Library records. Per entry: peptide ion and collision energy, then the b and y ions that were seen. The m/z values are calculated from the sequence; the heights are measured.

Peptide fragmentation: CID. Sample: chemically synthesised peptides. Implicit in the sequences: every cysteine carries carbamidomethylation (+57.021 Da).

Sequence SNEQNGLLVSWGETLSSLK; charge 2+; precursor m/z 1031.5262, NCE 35
331.125 1 b3
347.229 1 y3
434.261 6 y4
459.183 2 b4
547.345 3 y5
554.288 2 y10^2
573.226 3 b5
630.248 4 b6
648.393 7 y6
660.364 2 y12^2
743.332 10 b7
745.417 2 y14^2
777.435 11 y7
802.438 3 y15^2
834.457 31 y8
856.416 13 b8
866.467 10 y16^2
930.989 4 y17^2
955.484 22 b9
1020.536 18 y9
1042.516 2 b10
1107.568 100 y10
1206.636 39 y11
1228.596 6 b11
1285.617 1 b12
1319.721 39 y12
1414.660 2 b13
1432.805 4 y13
1489.826 9 y14
1515.707 2 b14
1603.869 7 y15
1628.792 2 b15
1715.823 1 b16
1731.928 1 y16
1802.856 1 b17
1860.970 1 y17
1915.940 3 b18
1975.013 1 y18

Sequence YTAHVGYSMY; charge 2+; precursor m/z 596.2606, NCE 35
182.081 28 y1
265.118 7 b2
313.122 23 y2
336.155 1 b3
400.154 16 y3
440.203 5 b8^2
464.205 1 y8^2
473.214 14 b4
505.724 64 b9^2
514.729 13 y9^2
563.217 7 y4
572.283 24 b5
620.238 6 y5
629.304 9 b6
719.307 8 y6
792.367 58 b7
856.366 5 y7
879.400 45 b8
927.403 22 y8
1010.440 100 b9
1028.451 5 y9

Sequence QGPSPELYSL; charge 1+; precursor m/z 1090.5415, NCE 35
370.172 1 b4
382.197 1 y3
467.225 1 b5
495.281 4 y4
596.267 10 b6
624.324 1 y5
709.352 20 b7
721.377 100 y6
808.409 1 y7
872.415 52 b8
905.461 54 y8
959.447 32 b9
962.483 8 y9

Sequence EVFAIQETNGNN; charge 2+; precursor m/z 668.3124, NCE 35
229.118 1 b2
247.104 1 y2
304.125 2 y3
376.187 6 b3
418.168 9 y4
447.224 18 b4
519.216 23 y5
560.308 92 b5
648.258 47 y6
688.366 37 b6
776.317 100 y7
817.409 27 b7
889.401 13 y8
918.457 13 b8
960.438 11 y9
1032.500 8 b9
1089.521 4 b10
1107.506 1 y10
1203.564 13 b11
1206.575 1 y11

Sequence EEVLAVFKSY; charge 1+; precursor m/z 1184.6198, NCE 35
358.161 5 b3
397.208 7 y3
471.245 3 b4
542.282 24 b5
544.277 31 y4
641.350 41 b6
643.345 14 y5
714.382 12 y6
788.419 37 b7
827.466 9 y7
916.514 9 b8
926.535 13 y8
1003.546 100 b9
1055.577 4 y9

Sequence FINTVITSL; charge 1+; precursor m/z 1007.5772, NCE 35
320.182 1 y3
375.203 7 b3
433.266 3 y4
476.250 9 b4
532.334 3 y5
575.319 65 b5
633.382 1 y6
688.403 71 b6
747.425 6 y7
789.451 56 b7
860.509 2 y8
876.483 100 b8

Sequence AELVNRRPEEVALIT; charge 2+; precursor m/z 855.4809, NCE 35
314.171 2 b3
346.234 1 y3
413.239 2 b4
417.271 1 y4
420.246 2 b7^2
468.772 3 b8^2
514.293 1 y9^2
516.339 2 y5
527.282 3 b5
533.294 25 b9^2
592.343 2 y10^2
597.815 23 b10^2
645.382 1 y6
647.349 6 b11^2
649.365 2 y11^2
682.868 10 b12^2
683.383 17 b6
698.899 2 y12^2
739.410 62 b13^2
755.441 77 y13^2
774.424 5 y7
795.952 100 b14^2
839.485 16 b7
871.477 2 y8
936.537 2 b8
1027.578 4 y9
1065.580 4 b9
1183.679 1 y10
1194.623 1 b10
1293.691 1 b11
1297.722 2 y11
1364.728 4 b12
1477.812 1 b13